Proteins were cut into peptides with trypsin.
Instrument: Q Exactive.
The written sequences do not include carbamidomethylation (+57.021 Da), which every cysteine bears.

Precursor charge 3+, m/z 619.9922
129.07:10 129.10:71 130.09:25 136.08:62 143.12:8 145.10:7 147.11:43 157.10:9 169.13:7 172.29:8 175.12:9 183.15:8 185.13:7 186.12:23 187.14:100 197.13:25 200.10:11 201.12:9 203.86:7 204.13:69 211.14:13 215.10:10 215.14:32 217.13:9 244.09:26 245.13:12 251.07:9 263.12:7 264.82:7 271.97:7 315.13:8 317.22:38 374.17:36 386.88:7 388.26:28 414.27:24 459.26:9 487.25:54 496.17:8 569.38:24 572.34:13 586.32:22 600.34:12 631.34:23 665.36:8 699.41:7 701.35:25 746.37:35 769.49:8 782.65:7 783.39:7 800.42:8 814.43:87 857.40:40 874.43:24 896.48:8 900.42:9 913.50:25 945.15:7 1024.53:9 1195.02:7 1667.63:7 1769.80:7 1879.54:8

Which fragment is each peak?
y(1)+ +K	147.11
y(2)+ +G	204.13
y(3)+ +L	317.22
y(4)+ +A	388.26
y(6)+ +NE	631.34
y(7)+ +D	746.37
y(8)+ +Q	874.43
b(2)+ +IP	211.14
b(4)+ +FE	487.25
b(5)+ +I	600.34
b(6)+ +V	699.41
b(7)+ +D	814.43
b(8)+ +V	913.50
y(1)-H2O+	129.10
y(1)-NH3+	130.09
y(2)-H2O+	186.12
y(8)-NH3+	857.40
a(2)+	183.15
a(4)+	459.26
a(5)+	572.34
internal AL	185.13
internal AQ	200.10
internal VD	215.10
internal PF-CO	217.13
internal QD	244.09
internal PF	245.13
internal AQD	315.13
internal PFE	374.17
internal PFEIV	586.32
internal PFEIVD	701.35

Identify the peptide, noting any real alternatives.
IPFEIVDVAQDNEALGK, probability 99%

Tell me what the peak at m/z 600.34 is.
The ion b(5)+ gives the peak at m/z 600.34; it corresponds to the first 5 residues (IPFEI), charge 1+.

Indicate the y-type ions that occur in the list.
y1, y2, y3, y4, y6, y7 and y8.